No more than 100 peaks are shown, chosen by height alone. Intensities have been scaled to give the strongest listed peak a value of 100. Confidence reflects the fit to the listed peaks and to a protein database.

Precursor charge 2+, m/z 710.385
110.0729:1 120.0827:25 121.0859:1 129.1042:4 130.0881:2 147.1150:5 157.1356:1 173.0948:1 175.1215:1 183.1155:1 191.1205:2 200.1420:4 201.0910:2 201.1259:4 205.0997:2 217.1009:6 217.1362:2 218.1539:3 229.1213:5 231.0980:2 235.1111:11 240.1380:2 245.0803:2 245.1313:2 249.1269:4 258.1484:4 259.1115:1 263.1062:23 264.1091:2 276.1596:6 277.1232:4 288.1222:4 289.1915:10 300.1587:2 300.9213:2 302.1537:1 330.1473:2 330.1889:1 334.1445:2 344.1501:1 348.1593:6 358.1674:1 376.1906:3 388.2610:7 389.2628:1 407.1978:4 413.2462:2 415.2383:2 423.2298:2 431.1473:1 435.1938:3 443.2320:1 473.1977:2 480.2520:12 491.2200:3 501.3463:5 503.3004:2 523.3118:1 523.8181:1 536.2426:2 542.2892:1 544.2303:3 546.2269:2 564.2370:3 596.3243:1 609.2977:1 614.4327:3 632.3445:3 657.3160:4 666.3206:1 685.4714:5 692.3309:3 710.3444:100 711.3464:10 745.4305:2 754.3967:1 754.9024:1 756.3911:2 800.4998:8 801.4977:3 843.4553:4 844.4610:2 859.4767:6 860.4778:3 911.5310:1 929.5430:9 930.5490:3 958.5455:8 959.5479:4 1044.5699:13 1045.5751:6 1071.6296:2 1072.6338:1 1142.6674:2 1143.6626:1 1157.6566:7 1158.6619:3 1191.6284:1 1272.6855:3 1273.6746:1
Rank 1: FDLDEDALLVAAK (0.99)
Modified residues: none
Elemental formula: C64H102N14O22
Calculated mass: 1418.7293 Da
Bond coverage: 12 of 12
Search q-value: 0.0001
Protein match: Amidohydrolase (CKN69_03310, A0A5F0MHC0)
Organism: Carnobacterium divergens
Precursor neutral mass: 1418.755 Da
Order not fixed by the main ion series: none
Peak assignments: imm(F) = 120.0827, b2 = 263.1062, y10 = 1044.5699, a2 = 235.1111, y3 = 289.1915, y9 = 929.5430, y8 = 800.4998, y4 = 388.2610, y11 = 1157.6566, y10 isotope = 1045.5751, y5 = 501.3463, y7 = 685.4714, y1 = 147.1150, internal-DL = 229.1213, y2-NH3 = 201.1259, y1-H2O = 129.1042, y2-H2O = 200.1420, y2 = 218.1539, y6 = 614.4327, y12 = 1272.6855, y8 isotope = 801.4977, y11 isotope = 1158.6619, y9 isotope = 930.5490, b4 = 491.2200, b3 = 376.1906, internal-DE = 245.0803, internal-DLDE = 473.1977, b2 isotope = 264.1091, internal-DALL = 413.2462, internal-DAL = 300.1587, y1-NH3 = 130.0881, internal-DEDA = 431.1473, internal-DLD = 344.1501, imm(F) isotope = 121.0859, internal-LDE = 358.1674, y9-H2O = 911.5310, y4 isotope = 389.2628

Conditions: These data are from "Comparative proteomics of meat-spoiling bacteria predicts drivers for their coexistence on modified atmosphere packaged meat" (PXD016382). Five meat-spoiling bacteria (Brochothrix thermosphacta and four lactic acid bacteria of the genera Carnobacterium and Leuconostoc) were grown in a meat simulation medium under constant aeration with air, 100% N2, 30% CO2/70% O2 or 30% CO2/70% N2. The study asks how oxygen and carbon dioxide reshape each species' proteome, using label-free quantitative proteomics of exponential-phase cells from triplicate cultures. Sample details: material: bacterial cells; medium: meat simulation medium; time: exponential growth phase. Proteolysis was carried out with trypsin. Spectra from Q Exactive HF-X, fragmentation method HCD.